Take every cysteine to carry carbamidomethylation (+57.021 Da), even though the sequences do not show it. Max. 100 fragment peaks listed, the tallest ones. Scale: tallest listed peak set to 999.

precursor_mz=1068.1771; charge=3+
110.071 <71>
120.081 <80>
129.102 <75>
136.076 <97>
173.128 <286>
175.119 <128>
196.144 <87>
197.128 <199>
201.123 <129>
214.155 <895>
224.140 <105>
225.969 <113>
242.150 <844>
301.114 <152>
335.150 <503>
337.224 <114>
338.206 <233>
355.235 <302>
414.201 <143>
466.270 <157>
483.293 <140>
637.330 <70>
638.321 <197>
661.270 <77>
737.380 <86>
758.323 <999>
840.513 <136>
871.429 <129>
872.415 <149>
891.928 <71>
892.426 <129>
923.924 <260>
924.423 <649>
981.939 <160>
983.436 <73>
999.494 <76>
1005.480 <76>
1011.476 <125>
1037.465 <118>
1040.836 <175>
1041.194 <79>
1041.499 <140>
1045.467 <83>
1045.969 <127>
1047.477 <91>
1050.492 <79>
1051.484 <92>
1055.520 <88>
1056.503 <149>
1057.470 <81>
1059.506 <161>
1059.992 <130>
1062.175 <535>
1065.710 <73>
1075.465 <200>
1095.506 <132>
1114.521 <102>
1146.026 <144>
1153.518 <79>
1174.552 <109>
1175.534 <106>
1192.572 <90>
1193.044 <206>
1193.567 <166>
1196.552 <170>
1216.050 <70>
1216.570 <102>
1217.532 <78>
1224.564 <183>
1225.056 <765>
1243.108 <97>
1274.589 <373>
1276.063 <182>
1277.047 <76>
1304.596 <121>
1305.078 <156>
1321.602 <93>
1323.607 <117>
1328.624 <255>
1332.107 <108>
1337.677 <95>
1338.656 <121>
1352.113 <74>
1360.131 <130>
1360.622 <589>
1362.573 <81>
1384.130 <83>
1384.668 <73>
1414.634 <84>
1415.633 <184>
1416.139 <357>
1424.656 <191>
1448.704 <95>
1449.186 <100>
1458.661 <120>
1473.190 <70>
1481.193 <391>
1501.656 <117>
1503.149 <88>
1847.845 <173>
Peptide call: QILQGDVGTTVQDPYQ(deam)HFVGM(ox)LPPNDCR
Chance of being right: 0.85
Next best: -
Calculated mass: 3201.4859 Da | Precursor mass error: +7.3 ppm | Share of listed intensity explained: 72% | Cleavages seen: 21 of 27 | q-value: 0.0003 | Measured neutral mass: 3201.509 Da
Identified fragments:
  758.32 y6+
  214.16 a2+
  242.15 b2+
  1225.06 y21++
  924.42 y15++
  1360.62 y24++
  1062.18 prec-H2O+++
  335.15 y2+
  1481.19 y26++
  1274.59 y22++
  1416.14 y25-NH3++
  355.24 b3+
  173.13 int. TV-CO
  1328.62 y24-CH4SO++
  338.21 b3-NH3+
  1075.47 y9+
  638.32 b6-NH3+
  1424.66 y25++
  1415.63 y25-H2O++
  1847.85 y15+
  1196.55 y20++
  981.94 y16++
  466.27 b4-NH3+
  301.11 int. QGD
  1146.03 y19++
  414.20 int. LQGD
  483.29 b4+
  1095.51 y18++
  871.43 y7+
  201.12 int. TV
  892.43 y15-CH4SO++
  175.12 y1+
  1045.97 y17++
  1011.48 y9-CH4SO+
  1304.60 y11-NH3+
  1338.66 b13-NH3+
  1458.66 y12+
  1037.47 y17-NH3++
  1323.61 y23-NH3++
  337.22 b3-H2O+
  1174.55 y10+
  1332.11 y23++
  224.14 b2-H2O+
  1449.19 y26-CH4SO++
  136.08 immonium Y
  1337.68 b13-H2O+
  1321.60 y11+
  1055.52 b19-H2O++
  737.38 b7-NH3+
  1057.47 y9-H2O+
  120.08 immonium F
  661.27 y5+
  1352.11 y24-NH3++
  110.07 immonium H
  1216.05 y21-H2O++
  637.33 b6-H2O+

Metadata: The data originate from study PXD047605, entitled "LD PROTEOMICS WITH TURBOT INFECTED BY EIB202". Sample organism: Scophthalmus maximus. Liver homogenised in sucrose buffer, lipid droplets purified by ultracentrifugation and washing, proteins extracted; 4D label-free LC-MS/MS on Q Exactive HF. The sample: material: liver lipid droplets; time: 48 hours post-injection; treatment: PBS injection (control). enzyme=trypsin. Instrument: Q Exactive HF, HCD.